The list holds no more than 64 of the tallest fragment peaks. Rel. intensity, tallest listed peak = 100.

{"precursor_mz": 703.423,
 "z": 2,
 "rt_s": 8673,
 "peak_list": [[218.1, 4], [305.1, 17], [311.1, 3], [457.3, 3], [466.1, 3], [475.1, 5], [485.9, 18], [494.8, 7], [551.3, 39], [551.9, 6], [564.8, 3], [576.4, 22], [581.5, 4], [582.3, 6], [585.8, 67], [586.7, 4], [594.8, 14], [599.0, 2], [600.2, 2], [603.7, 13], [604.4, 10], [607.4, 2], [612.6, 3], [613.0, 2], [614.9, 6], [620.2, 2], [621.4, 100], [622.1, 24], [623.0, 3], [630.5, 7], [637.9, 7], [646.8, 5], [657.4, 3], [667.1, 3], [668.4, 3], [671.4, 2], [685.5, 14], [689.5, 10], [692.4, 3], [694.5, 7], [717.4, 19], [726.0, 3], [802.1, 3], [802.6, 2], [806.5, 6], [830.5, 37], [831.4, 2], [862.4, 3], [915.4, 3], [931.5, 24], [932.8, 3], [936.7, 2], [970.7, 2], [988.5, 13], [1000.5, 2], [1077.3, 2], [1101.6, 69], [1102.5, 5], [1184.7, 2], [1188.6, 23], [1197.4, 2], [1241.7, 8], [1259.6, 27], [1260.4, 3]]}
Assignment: [TMTpro]-WLLLTGISAQ
How sure: very high
PTMs: a TMTpro tag on the N-terminus; Chemical formula: C60[13C]7H109N13[15N]2O17; Matched intensity: 42%; Bonds covered: 9 of 9; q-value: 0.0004; Neutral mass: 1404.831 Da; Residues whose order the peaks leave open: none
Explained peaks: 218.1 [y2]; 305.1 [y3]; 576.4 [a2 or y6]; 604.4 [b2]; 671.4 [y7-18]; 689.5 [a3]; 694.5 [precursor-18^2+]; 717.4 [b3]; 830.5 [b4]; 831.4 [b4 iso1]; 915.4 [y9]; 931.5 [b5]; 988.5 [b6]; 1101.6 [b7]; 1102.5 [b7 iso1]; 1188.6 [b8]; 1241.7 [b9-18]; 1259.6 [b9]; 1260.4 [b9 iso1]

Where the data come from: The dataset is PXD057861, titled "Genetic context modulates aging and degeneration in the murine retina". The biological material was derived from Mus musculus. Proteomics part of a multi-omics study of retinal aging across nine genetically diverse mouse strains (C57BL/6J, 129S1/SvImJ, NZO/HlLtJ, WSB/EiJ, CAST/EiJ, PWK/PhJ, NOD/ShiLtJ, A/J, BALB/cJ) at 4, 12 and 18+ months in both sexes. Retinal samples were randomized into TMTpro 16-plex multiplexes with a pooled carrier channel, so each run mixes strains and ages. Experimental condition: material: retina; mixed conditions: nine mouse strains at 4, 12 and 18 months, both sexes, plus pooled carrier channel. The protein sample was treated with trypsin for digestion. MS2 spectra: CID, acquired on Orbitrap Eclipse. Fragments were measured at unit resolution, so match them within 0.5 m/z.